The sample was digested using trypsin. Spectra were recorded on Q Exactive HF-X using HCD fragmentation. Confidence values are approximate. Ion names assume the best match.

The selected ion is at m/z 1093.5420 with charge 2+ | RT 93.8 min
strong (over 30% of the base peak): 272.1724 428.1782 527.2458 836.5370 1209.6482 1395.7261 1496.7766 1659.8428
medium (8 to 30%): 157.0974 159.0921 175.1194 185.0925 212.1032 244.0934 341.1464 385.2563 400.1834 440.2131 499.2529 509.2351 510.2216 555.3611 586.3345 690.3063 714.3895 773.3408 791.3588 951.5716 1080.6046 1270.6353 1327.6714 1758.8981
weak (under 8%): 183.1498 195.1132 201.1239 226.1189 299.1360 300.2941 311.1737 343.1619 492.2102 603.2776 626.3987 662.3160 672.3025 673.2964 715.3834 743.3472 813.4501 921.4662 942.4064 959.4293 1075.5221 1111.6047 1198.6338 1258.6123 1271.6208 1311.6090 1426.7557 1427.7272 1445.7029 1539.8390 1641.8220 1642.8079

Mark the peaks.
- 836.5370: y8
- 1659.8428: y14
- 428.1782: b4
- 1496.7766: y13
- 527.2458: b5
- 1209.6482: y11
- 1395.7261: y12
- 272.1724: y2
- 1080.6046: y10
- 341.1464: int. PNE
- 499.2529: a5
- 951.5716: y9
- 175.1194: y1
- 555.3611: y5
- 440.2131: int. PNEV
- 385.2563: y3
- 1758.8981: y15
- 212.1032: int. PN
- 185.0925: b2
- 690.3063: b6
- 157.0974: a2
- 400.1834: a4
- 244.0934: int. NE
- 509.2351: b5-H2O
- 791.3588: b7
- 773.3408: b7-H2O
- 159.0921: imm(W)
- 510.2216: b5-NH3
- 626.3987: y6
- 343.1619: int. NEV
- 299.1360: b3
- 672.3025: b6-H2O
- 662.3160: a6
- 603.2776: int. PNEVY
- 959.4293: b8-H2O
- 1642.8079: y14-NH3
- 1641.8220: y14-H2O

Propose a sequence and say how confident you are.
SPNEVYTWEEDPLAGIIPR, probability 99%